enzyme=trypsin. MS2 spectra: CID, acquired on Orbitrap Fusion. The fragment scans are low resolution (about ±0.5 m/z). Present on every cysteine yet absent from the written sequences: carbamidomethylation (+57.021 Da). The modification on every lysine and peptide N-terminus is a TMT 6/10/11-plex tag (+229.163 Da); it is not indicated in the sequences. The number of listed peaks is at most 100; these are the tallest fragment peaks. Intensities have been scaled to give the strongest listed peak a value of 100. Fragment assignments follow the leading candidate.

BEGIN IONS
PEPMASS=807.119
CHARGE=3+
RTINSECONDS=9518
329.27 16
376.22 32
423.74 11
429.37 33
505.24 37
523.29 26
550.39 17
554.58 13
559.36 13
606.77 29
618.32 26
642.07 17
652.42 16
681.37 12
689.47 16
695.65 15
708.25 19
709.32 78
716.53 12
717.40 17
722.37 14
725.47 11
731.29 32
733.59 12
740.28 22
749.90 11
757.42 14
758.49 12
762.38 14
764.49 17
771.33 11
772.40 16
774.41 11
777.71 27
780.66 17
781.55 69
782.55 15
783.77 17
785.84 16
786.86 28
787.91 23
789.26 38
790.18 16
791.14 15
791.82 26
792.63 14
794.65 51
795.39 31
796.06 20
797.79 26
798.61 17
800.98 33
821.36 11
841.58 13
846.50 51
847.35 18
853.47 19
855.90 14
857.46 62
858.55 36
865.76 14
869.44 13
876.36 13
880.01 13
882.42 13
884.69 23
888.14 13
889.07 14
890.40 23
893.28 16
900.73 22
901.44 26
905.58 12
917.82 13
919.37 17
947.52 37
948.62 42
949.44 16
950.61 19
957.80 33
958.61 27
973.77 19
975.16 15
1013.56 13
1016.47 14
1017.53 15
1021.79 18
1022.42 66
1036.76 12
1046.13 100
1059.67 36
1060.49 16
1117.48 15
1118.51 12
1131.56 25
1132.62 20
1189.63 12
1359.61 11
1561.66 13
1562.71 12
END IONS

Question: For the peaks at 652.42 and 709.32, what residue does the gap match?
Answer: Observed difference: 56.90. Matching residue: glycine (G). Residue mass: 57.02.

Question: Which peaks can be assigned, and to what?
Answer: 376.22: y1, 523.29: y2, 652.42: y3, 709.32: y4, 846.50: y5, 423.74: y5^2, 947.52: y6, 1189.63: y8, 1046.13: y16^2, 329.27: b1, 853.47: b6, 1016.47: b7, 559.36: b8^2, 855.90: b13^2, 884.69: b14^2, 1022.42: b16^2, 505.24: y2-H2O, 722.37: b5-H2O, 550.39: b8-H2O^2, 847.35: y5 13C

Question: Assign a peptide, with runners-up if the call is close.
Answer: {"VPSINLYTIELTHGEFK": 0.90}

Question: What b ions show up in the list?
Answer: b1, b6, b7, b8, b13, b14 and b16.

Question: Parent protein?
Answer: Phospholipase D1 (PLD1, Q13393), residues 97 to 113.

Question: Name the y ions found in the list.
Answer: y1, y2, y3, y4, y5, y6, y8 and y16.

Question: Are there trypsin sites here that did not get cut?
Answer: Zero missed sites.